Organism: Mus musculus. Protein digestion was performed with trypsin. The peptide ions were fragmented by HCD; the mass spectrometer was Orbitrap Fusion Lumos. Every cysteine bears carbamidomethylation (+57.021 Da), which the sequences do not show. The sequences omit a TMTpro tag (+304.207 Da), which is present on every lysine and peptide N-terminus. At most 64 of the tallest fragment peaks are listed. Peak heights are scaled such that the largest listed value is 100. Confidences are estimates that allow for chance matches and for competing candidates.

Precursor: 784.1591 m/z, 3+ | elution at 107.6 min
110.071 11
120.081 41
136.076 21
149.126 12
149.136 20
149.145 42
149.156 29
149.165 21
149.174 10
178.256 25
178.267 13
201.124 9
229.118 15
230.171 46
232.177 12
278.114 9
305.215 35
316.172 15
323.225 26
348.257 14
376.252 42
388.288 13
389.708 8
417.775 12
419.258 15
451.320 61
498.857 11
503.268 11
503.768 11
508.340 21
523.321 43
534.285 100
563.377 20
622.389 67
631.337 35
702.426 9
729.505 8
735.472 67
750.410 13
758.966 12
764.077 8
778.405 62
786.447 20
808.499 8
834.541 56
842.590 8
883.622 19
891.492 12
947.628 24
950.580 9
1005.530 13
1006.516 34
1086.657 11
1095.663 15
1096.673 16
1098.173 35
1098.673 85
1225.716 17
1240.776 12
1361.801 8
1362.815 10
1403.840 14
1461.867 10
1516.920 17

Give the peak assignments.
120.081 (imm F), 136.076 (imm Y), 305.215 (cleaved tag), 348.257 (a1), 376.252 (b1), 451.320 (y1), 498.857 (y3++), 523.321 (b2), 563.377 (y4++), 622.389 (b3), 702.426 (y6++), 735.472 (b4), 758.966 (y7++), 808.499 (y8++), 834.541 (b5), 883.622 (y2), 947.628 (b6), 950.580 (b11++), 1225.716 (b8), 1240.776 (y5), 1403.840 (y6), 1516.920 (y7)

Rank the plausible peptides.
AFVLVLYDEIKK
Confidence: almost certain

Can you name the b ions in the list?
b1, b2, b3, b4, b5, b6, b8 and b11.